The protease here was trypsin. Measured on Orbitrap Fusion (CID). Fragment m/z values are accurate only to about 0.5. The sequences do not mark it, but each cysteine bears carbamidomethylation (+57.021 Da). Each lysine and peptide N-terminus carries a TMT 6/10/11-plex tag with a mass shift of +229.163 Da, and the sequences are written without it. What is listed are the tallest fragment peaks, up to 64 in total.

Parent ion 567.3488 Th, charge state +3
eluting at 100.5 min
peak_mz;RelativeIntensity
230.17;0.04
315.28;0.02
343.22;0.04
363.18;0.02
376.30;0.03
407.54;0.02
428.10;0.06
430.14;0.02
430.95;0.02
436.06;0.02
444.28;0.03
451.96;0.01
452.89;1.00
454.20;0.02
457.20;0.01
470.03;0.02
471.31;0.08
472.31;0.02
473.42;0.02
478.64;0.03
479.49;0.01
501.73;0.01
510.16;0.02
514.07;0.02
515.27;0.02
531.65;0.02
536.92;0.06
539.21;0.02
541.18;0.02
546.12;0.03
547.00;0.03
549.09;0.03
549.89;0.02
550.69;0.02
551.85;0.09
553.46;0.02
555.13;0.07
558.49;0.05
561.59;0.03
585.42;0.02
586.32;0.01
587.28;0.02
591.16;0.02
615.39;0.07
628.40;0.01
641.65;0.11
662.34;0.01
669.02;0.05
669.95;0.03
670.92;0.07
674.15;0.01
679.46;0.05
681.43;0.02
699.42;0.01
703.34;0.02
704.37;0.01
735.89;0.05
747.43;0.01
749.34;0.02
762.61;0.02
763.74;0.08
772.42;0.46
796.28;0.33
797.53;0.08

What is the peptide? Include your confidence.
#1 IQPLDVCIKR 95%

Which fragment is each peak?
b1 (343.22) | y5(2+) (452.89) | b2 (471.31) | b2 isotope (472.31) | y8(2+) (615.39) | y9(2+) (679.46) | b4 (681.43) | b9(2+) (763.74) | b5 (796.28)